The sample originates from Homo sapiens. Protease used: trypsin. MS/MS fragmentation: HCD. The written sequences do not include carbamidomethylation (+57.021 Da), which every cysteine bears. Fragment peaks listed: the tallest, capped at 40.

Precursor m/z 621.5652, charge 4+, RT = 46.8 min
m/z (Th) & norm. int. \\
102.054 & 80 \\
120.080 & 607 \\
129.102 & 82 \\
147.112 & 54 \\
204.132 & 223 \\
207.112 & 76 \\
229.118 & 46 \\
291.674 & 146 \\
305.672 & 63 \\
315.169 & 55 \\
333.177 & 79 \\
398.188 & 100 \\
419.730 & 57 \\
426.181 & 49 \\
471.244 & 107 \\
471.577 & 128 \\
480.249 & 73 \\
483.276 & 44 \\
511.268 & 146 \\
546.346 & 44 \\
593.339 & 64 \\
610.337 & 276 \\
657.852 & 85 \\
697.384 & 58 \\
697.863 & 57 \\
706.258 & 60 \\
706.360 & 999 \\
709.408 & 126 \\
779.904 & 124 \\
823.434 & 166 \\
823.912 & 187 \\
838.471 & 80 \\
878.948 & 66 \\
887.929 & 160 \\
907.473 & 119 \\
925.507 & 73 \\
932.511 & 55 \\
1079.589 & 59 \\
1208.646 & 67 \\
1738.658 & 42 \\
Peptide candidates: {"LM[Oxidation]HLVVESFPSYRDVTLFEGK": 0.99}
Theoretical neutral mass: 2482.2566 Da; Error: -10.0 ppm; Backbone bonds with an ion: 12 of 20; Protein match: Queuosine 5'-phosphate N-glycosylase/hydrolase (QNG1, Q5T6V5); Residues: 181-201; Protein's organism: Homo sapiens; Measured neutral mass: 2482.232 Da; Order not fixed by the main ion series: L1-H3, P10-T16
Identified fragments: 147.11 -> y(1), 204.13 -> y(2), 333.18 -> y(3), 480.25 -> y(4), 593.34 -> y(5), 706.36 -> y(12)++, 471.24 -> y(12)+++, 779.90 -> y(13)++, 887.93 -> y(15)++, 398.19 -> b(3), 511.27 -> b(4), 610.34 -> b(5), 305.67 -> b(5)++, 709.41 -> b(6), 419.73 -> b(7)++, 129.10 -> y(1)-H2O, 315.17 -> y(3)-H2O, 697.86 -> y(12)-NH3++, 878.95 -> y(15)-H2O++, 907.47 -> b(8)-H2O, 483.28 -> a(4), 229.12 -> int. VE, 102.05 -> immonium E, 120.08 -> immonium F, 471.58 -> y(12)+++ iso1